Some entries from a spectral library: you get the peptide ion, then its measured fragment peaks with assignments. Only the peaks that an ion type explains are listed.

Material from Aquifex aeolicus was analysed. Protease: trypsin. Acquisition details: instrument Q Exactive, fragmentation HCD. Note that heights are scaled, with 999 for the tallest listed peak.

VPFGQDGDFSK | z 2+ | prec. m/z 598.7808
Masse 169.133 Int. 226 <a2>
Masse 197.128 Int. 205 <b2>
Masse 234.144 Int. 132 <y2>
Masse 302.149 Int. 50 <int PFG>
Masse 381.213 Int. 182 <y3>
Masse 545.236 Int. 66 <int PFGQD>
Masse 549.248 Int. 999 <y10(2+)>
Masse 553.261 Int. 154 <y5>
Masse 668.290 Int. 146 <y6>
Masse 779.322 Int. 51 <y7-NH3>
Masse 796.350 Int. 54 <y7>
Masse 816.352 Int. 56 <b8>
Masse 853.364 Int. 739 <y8>
Masse 1000.436 Int. 745 <y9>
Masse 1097.486 Int. 169 <y10>
Reliability: secure

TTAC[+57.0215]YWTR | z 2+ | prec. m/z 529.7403
Masse 173.092 Int. 41 <int TA>
Masse 175.107 Int. 361 <a2>
Masse 185.092 Int. 352 <b2-H2O>
Masse 203.103 Int. 225 <b2>
Masse 204.079 Int. 27 <int AC[+57.0215]-CO>
Masse 232.075 Int. 80 <int AC[+57.0215]>
Masse 256.129 Int. 114 <b3-H2O>
Masse 259.140 Int. 20 <y2-NH3>
Masse 276.166 Int. 90 <y2>
Masse 384.170 Int. 23 <y5-H2O(2+)>
Masse 393.173 Int. 80 <y5(2+)>
Masse 395.137 Int. 31 <int AC[+57.0215]Y>
Masse 428.692 Int. 31 <y6(2+)>
Masse 445.221 Int. 32 <y3-NH3>
Masse 462.247 Int. 233 <y3>
Masse 608.286 Int. 20 <y4-NH3>
Masse 625.310 Int. 382 <y4>
Masse 768.313 Int. 20 <y5-NH3>
Masse 785.340 Int. 538 <y5>
Masse 856.376 Int. 999 <y6>
Masse 957.427 Int. 125 <y7>
Reliability: secure

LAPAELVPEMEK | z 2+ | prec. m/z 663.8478
Masse 157.133 Int. 203 <a2>
Masse 185.128 Int. 147 <b2>
Masse 282.182 Int. 57 <b3>
Masse 298.139 Int. 418 <int PAE>
Masse 407.196 Int. 118 <y3>
Masse 411.224 Int. 323 <int PAEL>
Masse 487.185 Int. 63 <int PEME>
Masse 510.293 Int. 150 <int PAELV>
Masse 571.792 Int. 655 <y10(2+)>
Masse 633.291 Int. 999 <y5>
Masse 732.361 Int. 308 <y6>
Masse 845.445 Int. 240 <y7>
Masse 974.487 Int. 436 <y8>
Masse 1045.526 Int. 370 <y9>
Masse 1142.584 Int. 151 <y10>
Reliability: probable

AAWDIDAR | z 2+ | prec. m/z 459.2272
Masse 159.092 Int. 993 <imm(W)>
Masse 175.119 Int. 221 <y1>
Masse 246.156 Int. 839 <y2>
Masse 300.155 Int. 135 <int IDA>
Masse 361.183 Int. 207 <y3>
Masse 379.677 Int. 401 <y6-NH3(2+)>
Masse 474.266 Int. 356 <y4>
Masse 589.294 Int. 999 <y5>
Masse 775.373 Int. 636 <y6>
Reliability: secure